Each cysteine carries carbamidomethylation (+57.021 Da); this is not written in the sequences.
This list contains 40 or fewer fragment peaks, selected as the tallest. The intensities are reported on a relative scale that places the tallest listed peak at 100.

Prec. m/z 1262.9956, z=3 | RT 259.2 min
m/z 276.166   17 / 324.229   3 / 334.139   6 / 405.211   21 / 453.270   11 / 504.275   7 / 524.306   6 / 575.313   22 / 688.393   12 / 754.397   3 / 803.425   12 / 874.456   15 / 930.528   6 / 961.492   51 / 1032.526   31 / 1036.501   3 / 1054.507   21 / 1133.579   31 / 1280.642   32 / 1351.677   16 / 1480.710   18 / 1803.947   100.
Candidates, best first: {"IIYTFTDEAPALATYSLLPIIEAFTASADIAVETR": "fairly confident, 90%"}
Modifications: none
Elemental formula: C175H272N38O55
Calculated monoisotopic mass: 3785.9655 Da
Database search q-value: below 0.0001
Protein: Isocitrate dehydrogenase [NADP] (idh, Q88FS1)
Location: 7-41
Precursor neutral mass: 3785.965 Da
Labelled peaks:
y2 276.166
int. LLP 324.229
y3 405.211
int. PIIE 453.270
y4 504.275
int. PIIEA 524.306
y5 575.313
y6 688.393
y7 803.425
y8 874.456
y9 961.492
y10 1032.526
b9-H2O 1036.501
b9 1054.507
y11 1133.579
y12 1280.642
y13 1351.677
y14 1480.710
y17 1803.947

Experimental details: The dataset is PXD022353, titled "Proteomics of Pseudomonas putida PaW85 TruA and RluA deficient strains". The sample was sourced from Pseudomonas putida KT2440. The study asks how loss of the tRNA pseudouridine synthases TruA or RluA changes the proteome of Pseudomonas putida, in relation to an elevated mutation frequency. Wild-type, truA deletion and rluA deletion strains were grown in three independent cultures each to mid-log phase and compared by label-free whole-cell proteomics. Experimental condition: strain: PaW85 (KT2440 isogenic); material: whole cells; genotype: wild type; medium: M9 glucose + casamino acids; time: mid-log phase. Proteins were proteolysed with trypsin. The spectra were recorded on LTQ Orbitrap XL.